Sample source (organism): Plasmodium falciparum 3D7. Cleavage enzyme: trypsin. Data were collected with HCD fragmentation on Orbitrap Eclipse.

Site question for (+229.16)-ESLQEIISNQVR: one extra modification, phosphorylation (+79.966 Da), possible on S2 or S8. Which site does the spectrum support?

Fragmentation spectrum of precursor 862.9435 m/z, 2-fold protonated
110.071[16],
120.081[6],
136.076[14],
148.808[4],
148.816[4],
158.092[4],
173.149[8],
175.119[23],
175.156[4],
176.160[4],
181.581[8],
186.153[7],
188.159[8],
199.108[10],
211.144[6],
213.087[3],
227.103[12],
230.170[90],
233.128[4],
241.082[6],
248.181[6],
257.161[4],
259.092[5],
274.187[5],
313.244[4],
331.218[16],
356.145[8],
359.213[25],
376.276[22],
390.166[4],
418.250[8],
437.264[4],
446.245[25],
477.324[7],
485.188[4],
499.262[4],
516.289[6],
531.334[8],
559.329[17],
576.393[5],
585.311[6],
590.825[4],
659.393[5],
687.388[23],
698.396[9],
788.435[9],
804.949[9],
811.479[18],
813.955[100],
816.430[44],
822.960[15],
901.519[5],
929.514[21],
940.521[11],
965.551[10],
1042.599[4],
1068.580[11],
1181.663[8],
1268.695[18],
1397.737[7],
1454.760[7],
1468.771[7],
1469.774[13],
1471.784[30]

S8 carries the modification: (+229.16)-ESLQEIIS(+79.97)NQVR. Localization to S8 is in line with b2 at 446.245, b4 at 687.388 and b5 at 816.430; localization to S2 is not.

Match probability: 99%
Peak labels: y1-17 (158.092), y1 (175.119), whole tag (230.170), y2-17 (257.161), y2 (274.187), a1 (331.218), b1 (359.213), a2 (418.250), b2 (446.245), y4-17 (499.262), y4 (516.289), a3 (531.334), b3 (559.329), y5-98 (585.311), a4 (659.393), b4 (687.388), y6-98 (698.396), a5 (788.435), y7-98 (811.479), parent-98^2 (813.955), b5 (816.430), a6 (901.519), b6 (929.514), y8-98 (940.521), b7 (1042.599), y9-98 (1068.580), y10-98 (1181.663), y11-98 (1268.695)